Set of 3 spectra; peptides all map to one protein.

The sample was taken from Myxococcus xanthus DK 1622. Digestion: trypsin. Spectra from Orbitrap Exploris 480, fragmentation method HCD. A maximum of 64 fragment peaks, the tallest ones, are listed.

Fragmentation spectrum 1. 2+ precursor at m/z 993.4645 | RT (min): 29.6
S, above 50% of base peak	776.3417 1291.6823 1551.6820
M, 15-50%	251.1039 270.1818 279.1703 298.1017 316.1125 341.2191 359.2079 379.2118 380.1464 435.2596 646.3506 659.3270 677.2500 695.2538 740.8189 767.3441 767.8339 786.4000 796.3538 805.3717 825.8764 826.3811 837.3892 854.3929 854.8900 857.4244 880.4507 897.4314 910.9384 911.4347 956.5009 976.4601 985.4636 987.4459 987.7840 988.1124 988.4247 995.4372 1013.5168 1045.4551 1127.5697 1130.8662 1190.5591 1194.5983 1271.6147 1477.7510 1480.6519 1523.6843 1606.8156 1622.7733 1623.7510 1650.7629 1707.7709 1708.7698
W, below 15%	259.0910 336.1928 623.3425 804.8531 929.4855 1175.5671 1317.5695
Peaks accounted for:
251.1039 b2
259.0910 EE internal
270.1818 VGL internal
279.1703 y2
298.1017 EEG-H2O internal
316.1125 EEG internal
336.1928 y3
341.2191 AVGL internal
380.1464 b3
435.2596 y4
646.3506 y12++
677.2500 b6-H2O
695.2538 b6
740.8189 b13++
767.3441 b14-H2O++
767.8339 b14-NH3++
776.3417 b14++
825.8764 b15++
826.3811 b15++ isotope
854.3929 b16++
854.8900 b16++ isotope
910.9384 b17++
911.4347 b17++ isotope
1045.4551 b9
1291.6823 y12
1317.5695 b12
1477.7510 y14
1480.6519 b13
1523.6843 a14
1551.6820 b14
1606.8156 y15
1650.7629 b15
1707.7709 b16
1708.7698 b16 isotope
Peptide call: SYEEGEPPRGNTYAVGLF
Conf.: 0.99

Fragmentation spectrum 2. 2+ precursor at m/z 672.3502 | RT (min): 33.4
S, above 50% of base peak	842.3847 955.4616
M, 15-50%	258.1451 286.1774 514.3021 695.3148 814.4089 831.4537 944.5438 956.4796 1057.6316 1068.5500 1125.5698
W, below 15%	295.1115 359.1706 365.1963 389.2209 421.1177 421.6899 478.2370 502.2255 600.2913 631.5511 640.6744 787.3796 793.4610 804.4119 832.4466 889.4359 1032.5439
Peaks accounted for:
258.1451 y3-H2O
365.1963 b3
421.6899 b8++
478.2370 b9++
695.3148 b7
842.3847 b8
955.4616 b9
1068.5500 b10
1125.5698 b11
Peptide call: HQVTGGDFLLGSL
Conf.: 0.99

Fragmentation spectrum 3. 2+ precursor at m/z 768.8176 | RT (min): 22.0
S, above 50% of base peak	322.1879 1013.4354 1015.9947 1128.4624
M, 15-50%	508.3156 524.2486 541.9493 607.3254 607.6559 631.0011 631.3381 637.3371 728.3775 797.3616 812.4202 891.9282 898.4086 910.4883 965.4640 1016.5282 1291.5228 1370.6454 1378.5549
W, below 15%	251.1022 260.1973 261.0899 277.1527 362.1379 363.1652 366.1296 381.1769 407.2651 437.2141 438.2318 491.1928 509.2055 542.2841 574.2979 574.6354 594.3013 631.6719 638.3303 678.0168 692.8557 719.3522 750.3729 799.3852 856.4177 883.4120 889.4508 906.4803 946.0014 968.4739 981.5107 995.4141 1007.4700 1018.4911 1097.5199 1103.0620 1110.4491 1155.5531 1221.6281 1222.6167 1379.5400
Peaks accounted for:
322.1879 y2
366.1296 SYD internal
437.2141 y3
524.2486 y4
797.3616 y6
898.4086 y7
1013.4354 y8
1110.4491 y9-H2O
1128.4624 y9
1291.5228 y10
1378.5549 y11
Peptide call: GTSYDDTC(cam)LSDFR
Conf.: 0.99

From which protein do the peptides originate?
NAD glycohydrolase translocation F5/8 type C domain-containing protein (MXAN_2312, Q1D9Z1).

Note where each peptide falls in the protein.
GTSYDDTCLSDFR (165-177), SYEEGEPPRGNTYAVGLF (235-252), HQVTGGDFLLGSL (402-414).

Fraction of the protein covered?
44 of the 508 residues, or 9%.